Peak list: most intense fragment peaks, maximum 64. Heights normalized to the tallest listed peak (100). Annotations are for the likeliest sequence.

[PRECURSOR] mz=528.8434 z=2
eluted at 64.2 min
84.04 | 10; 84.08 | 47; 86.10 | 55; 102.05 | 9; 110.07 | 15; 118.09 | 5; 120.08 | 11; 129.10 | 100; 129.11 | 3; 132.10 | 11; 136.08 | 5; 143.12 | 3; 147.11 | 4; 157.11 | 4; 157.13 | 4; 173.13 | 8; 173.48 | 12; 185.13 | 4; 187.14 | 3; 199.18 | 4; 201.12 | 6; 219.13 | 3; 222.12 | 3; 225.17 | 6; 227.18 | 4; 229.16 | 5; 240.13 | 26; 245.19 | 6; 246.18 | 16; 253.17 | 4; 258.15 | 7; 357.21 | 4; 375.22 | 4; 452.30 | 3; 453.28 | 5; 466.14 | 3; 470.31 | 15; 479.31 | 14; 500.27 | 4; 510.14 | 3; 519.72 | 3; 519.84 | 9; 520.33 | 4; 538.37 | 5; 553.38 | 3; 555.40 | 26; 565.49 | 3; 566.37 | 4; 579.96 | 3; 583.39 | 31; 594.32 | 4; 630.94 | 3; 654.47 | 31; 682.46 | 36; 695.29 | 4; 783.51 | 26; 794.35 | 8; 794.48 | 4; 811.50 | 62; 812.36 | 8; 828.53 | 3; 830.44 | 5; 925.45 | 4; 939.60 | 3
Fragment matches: imm. E-H2O 84.04 | imm. K-NH3 84.08 | imm. L/I 86.10 | imm. E 102.05 | y1 118.09 | y2-NH3 229.16 | y2 246.18 | b2-NH3 253.17 | y3-H2O 357.21 | y3 375.22 | b4-H2O 452.30 | b4-NH3 453.28 | b4 470.31 | prec-H2O++ 519.84 | prec-NH3++ 520.33 | a5 555.40 | b5-NH3 566.37 | b5 583.39 | a6 654.47 | b6 682.46 | a7 783.51 | b7-NH3 794.48 | b7 811.50 | b8 939.60
Potential peptides:
1. RLLSLVEKV: 0.99
Calculated monoisotopic mass: 1055.6703 Da
Mass error: +1.9 ppm
Bonds covered: 5 of 8
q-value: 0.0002
Species: Homo sapiens
Observed mass: 1055.672 Da
Residues whose order the peaks leave open: R1-S4

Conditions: The sample was obtained from Homo sapiens. Sample conditions: run type: fraction series; strain: SK-N-MC expressing HLA-A*02:01; material: cells; health: Ewing sarcoma; treatment: interferon gamma; dose: 100 IU/mL; time: 24 h; extract: HLA class I peptides (bb7.2 immunoprecipitation); fraction: 5. These peptides were analyzed without prior protease digestion. Data were collected with HCD fragmentation on Orbitrap Fusion.